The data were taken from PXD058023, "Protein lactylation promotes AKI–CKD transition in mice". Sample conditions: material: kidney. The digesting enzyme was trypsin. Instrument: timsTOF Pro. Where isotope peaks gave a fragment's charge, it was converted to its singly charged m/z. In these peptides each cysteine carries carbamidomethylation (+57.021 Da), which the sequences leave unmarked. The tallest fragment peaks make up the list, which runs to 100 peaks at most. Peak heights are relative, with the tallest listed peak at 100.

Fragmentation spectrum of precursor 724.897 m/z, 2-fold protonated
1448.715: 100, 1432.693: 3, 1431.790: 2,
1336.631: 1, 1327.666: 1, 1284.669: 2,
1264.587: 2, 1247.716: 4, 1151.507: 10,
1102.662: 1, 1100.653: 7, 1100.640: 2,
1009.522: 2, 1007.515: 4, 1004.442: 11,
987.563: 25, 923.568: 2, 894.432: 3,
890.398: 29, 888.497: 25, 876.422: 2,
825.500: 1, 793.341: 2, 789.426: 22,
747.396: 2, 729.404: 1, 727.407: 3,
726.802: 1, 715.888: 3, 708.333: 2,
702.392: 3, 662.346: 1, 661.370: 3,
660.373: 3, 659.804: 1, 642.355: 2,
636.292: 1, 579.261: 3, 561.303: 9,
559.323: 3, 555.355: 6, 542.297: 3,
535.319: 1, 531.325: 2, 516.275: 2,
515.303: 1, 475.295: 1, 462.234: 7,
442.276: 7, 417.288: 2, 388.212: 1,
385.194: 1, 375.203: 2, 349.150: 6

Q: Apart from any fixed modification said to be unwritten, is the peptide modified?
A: Yes, the peptide bears oxidation on M8.

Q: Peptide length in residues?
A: Residues: 13.

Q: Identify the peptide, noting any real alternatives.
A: NSFIVVSM[+15.9949]LPAVR
Confidence: very high

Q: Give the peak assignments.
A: 349.150 [b(3)+]; 442.276 [y(4)+]; 462.234 [b(4)+]; 555.355 [y(5)+]; 561.303 [b(5)+]; 642.355 [b(6)-H2O+]; 660.373 [b(6)+]; 702.392 [y(6)+]; 715.888 [p-H2O++]; 729.404 [b(7)-H2O+]; 747.396 [b(7)+]; 789.426 [y(7)+]; 876.422 [b(8)-H2O+]; 888.497 [y(8)+]; 894.432 [b(8)+]; 923.568 [y(9)-CH4SO+]; 987.563 [y(9)+]; 1007.515 [b(9)+]; 1100.653 [y(10)+]; 1247.716 [y(11)+]

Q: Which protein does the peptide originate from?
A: Low-density lipoprotein receptor-related protein 2 (Lrp2, A2ARV4), residues 2063 to 2075.